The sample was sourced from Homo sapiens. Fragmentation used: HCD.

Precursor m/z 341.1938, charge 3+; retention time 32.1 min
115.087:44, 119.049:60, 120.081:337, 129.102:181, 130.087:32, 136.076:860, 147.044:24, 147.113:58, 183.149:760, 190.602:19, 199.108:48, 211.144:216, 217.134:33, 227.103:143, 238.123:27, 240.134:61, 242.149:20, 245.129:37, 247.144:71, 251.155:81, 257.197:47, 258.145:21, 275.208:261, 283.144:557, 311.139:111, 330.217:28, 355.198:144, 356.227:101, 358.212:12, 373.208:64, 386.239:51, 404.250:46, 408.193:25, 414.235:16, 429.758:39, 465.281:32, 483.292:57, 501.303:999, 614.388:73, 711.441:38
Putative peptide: YFPIPEKK (99%)
Molecular formula: C51H76N10O12
Calculated monoisotopic mass: 1020.5644 Da
Error: -4.7 ppm
Bond coverage: 7 of 7
Peak labels:
imm F 120.081
y1-H2O 129.102
y1-NH3 130.087
imm Y 136.076
y1 147.113
int(PI-CO) 183.149
int(PE-CO) 199.108
int(PI) 211.144
int(FP-CO) 217.134
int(PE) 227.103
int(EK-H2O) 240.134
y4-H2O 2+ 242.149
int(FP) 245.129
y4 2+ 251.155
y2-H2O 257.197
int(EK) 258.145
y2 275.208
a2 283.144
b2 311.139
int(PEK) 355.198
y6 2+ 356.227
int(FPI) 358.212
y3-H2O 386.239
y3 404.250
b3 408.193
y7 2+ 429.758
y4-H2O 483.292
y4 501.303
y5 614.388
y6 711.441